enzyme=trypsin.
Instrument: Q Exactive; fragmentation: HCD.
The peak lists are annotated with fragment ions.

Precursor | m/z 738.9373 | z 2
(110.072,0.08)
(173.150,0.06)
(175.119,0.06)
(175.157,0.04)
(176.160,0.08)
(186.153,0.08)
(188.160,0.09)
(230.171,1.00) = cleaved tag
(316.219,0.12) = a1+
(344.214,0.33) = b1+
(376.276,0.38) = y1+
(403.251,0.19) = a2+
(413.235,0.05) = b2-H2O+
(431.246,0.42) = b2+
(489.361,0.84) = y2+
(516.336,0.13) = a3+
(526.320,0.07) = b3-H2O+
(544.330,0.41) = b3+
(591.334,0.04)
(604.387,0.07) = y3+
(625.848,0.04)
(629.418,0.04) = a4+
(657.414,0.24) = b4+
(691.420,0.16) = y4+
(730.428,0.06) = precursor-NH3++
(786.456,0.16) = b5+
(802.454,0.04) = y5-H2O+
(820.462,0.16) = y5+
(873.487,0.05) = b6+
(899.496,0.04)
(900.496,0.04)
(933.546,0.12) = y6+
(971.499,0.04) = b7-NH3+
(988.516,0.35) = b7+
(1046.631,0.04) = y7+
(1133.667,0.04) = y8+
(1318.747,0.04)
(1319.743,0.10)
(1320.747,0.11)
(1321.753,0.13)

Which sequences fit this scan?
[TMT6plex]-NSLIESDLK[TMT6plex] (0.99)

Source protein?
Nebulin (Neb, A0A571BF58), residues 6367 to 6375.